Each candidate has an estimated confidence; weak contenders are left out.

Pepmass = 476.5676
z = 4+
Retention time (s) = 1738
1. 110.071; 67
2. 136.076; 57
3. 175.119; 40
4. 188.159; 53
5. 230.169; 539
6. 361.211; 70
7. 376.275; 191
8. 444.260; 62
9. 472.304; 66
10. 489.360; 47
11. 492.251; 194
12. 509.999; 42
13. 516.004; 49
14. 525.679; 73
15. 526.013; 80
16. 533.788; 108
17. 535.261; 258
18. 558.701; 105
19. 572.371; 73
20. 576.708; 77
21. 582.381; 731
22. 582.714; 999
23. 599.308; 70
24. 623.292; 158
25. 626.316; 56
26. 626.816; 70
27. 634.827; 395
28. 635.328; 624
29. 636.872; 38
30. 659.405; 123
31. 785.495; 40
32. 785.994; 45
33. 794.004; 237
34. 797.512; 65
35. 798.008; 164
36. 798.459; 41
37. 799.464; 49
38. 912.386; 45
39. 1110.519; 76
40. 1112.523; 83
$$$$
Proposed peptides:
1. [TMT6plex]-VK[TMT6plex]QENK[TMT6plex]LK[TMT6plex], probability 0.90
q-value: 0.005
Assigned peaks: 230.169 tag ion, 376.275 y1, 472.304 b4++, 489.360 y2, 509.999 b7+++, 525.679 y7+++, 526.013 y7+++ isotope

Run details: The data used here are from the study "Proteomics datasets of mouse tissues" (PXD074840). Organism: Mus musculus. Sample details: strain: C57BL/6N; sex: male and female mixed in TMT set. For digestion, trypsin was used. Note that the data were acquired on Orbitrap Exploris 240 with HCD fragmentation.